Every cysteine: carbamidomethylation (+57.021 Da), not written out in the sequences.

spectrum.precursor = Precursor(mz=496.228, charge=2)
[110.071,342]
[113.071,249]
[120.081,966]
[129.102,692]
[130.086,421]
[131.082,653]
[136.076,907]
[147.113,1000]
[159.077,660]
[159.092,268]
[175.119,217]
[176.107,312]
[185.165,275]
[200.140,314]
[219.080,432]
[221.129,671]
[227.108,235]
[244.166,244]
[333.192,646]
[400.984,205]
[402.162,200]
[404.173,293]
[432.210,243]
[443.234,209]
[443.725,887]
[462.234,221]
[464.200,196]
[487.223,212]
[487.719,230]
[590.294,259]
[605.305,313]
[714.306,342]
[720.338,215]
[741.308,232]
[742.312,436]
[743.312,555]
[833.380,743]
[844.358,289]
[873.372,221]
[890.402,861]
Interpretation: TGNEQEWK (near certain, 99%)
Molecular formula: C42H62N12O16 | Bonds covered: 6 of 7 | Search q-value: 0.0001 | Protein: CD48 antigen (CD48, P09326) | Taxon: Homo sapiens | Neutral mass: 990.441 Da | Order not fixed by the main ion series: N3-E4
Ions assigned: 129.102 (y1-H2O), 130.086 (y1-NH3), 131.082 (a2), 147.113 (y1), 159.077 (b2), 159.092 (immonium W), 333.192 (y2), 402.162 (b4), 462.234 (y3), 487.223 (p-H2O²⁺), 487.719 (p-NH3²⁺), 590.294 (y4), 833.380 (y6), 873.372 (y7-NH3), 890.402 (y7)

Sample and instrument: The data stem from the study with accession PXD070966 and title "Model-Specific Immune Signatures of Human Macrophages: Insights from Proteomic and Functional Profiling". Organism of origin: Homo sapiens. Sample details: material: PBMC-derived macrophages; treatment: untreated; time: 48 h; medium: RPMI-1640 with 5% human serum and M-CSF. Enzyme used for proteolysis: trypsin. Acquired on Orbitrap Exploris 480 with HCD.